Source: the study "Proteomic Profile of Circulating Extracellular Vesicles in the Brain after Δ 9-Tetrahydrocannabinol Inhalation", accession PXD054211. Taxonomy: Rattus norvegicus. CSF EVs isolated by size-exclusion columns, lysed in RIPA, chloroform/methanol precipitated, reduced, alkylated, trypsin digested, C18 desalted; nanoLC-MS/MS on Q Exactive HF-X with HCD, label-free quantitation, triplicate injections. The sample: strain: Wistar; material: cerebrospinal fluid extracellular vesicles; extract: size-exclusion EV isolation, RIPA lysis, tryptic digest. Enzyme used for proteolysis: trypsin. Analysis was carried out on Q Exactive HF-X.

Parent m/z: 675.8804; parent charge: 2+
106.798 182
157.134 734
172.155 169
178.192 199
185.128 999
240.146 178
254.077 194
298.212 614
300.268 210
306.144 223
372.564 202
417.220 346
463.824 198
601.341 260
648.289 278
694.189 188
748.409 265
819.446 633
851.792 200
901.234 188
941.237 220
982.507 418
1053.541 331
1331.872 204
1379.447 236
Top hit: ALLAYAFALAGNR, secure
Modifications: none; Elemental formula: C63H99N17O16; Theoretical neutral mass: 1349.7456 Da; Mass error: +0.5 ppm; Order not shown by the fragments: A1-L2, A8-L9, A10-R13
Marked peaks:
* 157.134 = a2
* 185.128 = b2
* 298.212 = b3
* 306.144 = internal AYA
* 417.220 = y4
* 601.341 = y6
* 748.409 = y7
* 819.446 = y8
* 982.507 = y9
* 1053.541 = y10